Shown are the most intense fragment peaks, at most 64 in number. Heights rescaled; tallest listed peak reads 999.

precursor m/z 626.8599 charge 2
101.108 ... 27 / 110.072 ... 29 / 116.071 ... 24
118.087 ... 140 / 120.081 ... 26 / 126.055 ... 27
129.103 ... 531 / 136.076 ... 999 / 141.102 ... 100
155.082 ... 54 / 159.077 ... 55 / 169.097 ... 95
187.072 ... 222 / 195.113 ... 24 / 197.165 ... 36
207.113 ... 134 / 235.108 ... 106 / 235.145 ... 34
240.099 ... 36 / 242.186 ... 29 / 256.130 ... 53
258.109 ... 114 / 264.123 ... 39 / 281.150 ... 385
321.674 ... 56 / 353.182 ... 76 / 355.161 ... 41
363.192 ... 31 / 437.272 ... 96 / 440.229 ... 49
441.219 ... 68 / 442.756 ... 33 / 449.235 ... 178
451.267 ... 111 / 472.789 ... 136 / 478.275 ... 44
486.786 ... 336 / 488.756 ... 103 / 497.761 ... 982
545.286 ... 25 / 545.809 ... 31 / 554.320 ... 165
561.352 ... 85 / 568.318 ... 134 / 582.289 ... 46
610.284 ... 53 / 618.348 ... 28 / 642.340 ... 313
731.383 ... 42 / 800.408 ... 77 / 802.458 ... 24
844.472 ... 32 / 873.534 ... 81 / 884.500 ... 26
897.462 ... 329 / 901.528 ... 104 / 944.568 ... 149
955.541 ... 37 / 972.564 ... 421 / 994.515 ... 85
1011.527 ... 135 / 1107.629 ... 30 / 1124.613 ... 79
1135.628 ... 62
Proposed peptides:
#1 KLYRPGSVAYV	99%
Formula: C59H93N15O15
Calculated monoisotopic mass: 1251.6976 Da
Error: +6.1 ppm
Share of listed intensity explained: 46%
Bonds covered: 7 of 10
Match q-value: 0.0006
Taxon: Homo sapiens
Peak annotations:
* 118.09 = y1
* 281.15 = y2
* 1011.53 = y9
* 1124.61 = y10
* 242.19 = b2
* 561.35 = b4
* 802.46 = b7
* 901.53 = b8
* 451.27 = b8^2
* 972.56 = b9
* 486.79 = b9^2
* 1135.63 = b10
* 568.32 = b10^2
* 884.50 = b8-NH3
* 442.76 = b8-NH3^2
* 955.54 = b9-NH3
* 478.28 = b9-NH3^2
* 101.11 = a1
* 873.53 = a8
* 944.57 = a9
* 1107.63 = a10
* 618.35 = precursor-NH3^2
* 155.08 = internal PG
* 207.11 = internal AY-CO
* 235.11 = internal AY
* 136.08 = immonium Y

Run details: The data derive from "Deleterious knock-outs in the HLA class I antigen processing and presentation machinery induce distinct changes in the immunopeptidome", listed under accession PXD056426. The sample is from Homo sapiens. Sample details: strain: HAP1; material: cultured cells; extract: HLA class I immunopeptides (W6/32 immunoprecipitation). Digestion enzyme: none used. The spectra come from Q Exactive HF, and fragmentation was by HCD.